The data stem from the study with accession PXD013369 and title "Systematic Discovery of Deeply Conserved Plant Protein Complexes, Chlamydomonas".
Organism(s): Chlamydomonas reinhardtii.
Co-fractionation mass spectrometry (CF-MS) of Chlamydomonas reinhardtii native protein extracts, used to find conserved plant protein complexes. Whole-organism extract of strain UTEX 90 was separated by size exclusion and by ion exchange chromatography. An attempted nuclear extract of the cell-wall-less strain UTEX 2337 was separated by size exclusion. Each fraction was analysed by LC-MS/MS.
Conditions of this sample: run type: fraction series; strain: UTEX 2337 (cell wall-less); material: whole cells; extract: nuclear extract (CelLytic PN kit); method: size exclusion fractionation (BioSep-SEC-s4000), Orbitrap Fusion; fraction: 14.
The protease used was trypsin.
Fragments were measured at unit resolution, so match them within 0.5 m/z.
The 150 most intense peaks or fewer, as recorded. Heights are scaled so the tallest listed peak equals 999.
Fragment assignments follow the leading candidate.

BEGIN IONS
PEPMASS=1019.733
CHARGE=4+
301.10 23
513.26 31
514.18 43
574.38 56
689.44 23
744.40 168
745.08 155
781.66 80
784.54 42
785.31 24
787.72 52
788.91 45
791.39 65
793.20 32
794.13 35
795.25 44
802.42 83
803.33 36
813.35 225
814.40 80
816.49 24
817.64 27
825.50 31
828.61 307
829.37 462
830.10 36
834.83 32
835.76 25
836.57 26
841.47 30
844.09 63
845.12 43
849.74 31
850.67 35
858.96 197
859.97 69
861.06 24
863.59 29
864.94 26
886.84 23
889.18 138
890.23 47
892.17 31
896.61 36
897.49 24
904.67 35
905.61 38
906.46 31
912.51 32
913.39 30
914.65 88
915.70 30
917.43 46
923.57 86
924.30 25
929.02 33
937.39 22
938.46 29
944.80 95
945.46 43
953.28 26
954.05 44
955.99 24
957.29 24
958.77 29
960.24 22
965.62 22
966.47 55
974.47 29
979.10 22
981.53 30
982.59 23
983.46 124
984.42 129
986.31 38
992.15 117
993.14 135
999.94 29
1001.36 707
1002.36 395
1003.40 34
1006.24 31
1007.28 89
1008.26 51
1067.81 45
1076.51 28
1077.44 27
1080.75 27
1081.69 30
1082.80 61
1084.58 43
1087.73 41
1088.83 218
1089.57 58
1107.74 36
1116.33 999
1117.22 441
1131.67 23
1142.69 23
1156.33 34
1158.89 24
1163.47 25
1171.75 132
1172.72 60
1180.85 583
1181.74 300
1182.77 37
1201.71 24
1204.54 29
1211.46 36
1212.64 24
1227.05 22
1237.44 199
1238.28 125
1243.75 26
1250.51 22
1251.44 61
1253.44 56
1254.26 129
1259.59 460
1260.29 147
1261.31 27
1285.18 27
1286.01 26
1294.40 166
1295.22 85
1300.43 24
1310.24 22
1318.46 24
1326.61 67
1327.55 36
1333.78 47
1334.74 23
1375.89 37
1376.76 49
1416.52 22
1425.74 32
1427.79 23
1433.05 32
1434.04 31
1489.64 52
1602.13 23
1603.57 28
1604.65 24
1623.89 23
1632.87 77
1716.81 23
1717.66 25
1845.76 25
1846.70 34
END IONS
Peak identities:
  574.38 y(5)
  689.44 y(6)
  802.42 y(7)
  889.18 y(15)^2
  1116.33 y(19)^2
  744.40 y(19)^3
  1180.85 y(20)^2
  1237.44 y(21)^2
  1294.40 y(22)^2
  1088.83 y(28)^3
  1259.59 y(33)^3
  301.10 b(2)
  813.35 b(7)
  1211.46 b(11)
  1326.61 b(12)
  1489.64 b(13)
  1603.57 b(14)
  1716.81 b(15)
  858.96 b(15)^2
  1845.76 b(16)
  923.57 b(16)^2
  1001.36 b(26)^3
  1171.75 y(20)-H2O^2
  1007.28 b(9)-H2O
  803.33 y(7) isotope
  814.40 b(7) isotope
  1008.26 b(9)-H2O isotope
  1212.64 b(11) isotope
  1327.55 b(12) isotope
  1604.65 b(14) isotope
  1717.66 b(15) isotope
  1846.70 b(16) isotope
Suggested sequence: HYPGQTEPDGEDYNIEPVEEGPRPFFC(+57.02)LLDTGLKR (fairly high)
Share of listed intensity explained: 43%
Bonds covered: 13 of 34
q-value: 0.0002
Protein match: Large ribosomal subunit protein uL18 C-terminal eukaryotes domain-containing protein (CHLRE_14g621450v5, A8HP55)
Location: 118-152
Observed mass: 4074.903 Da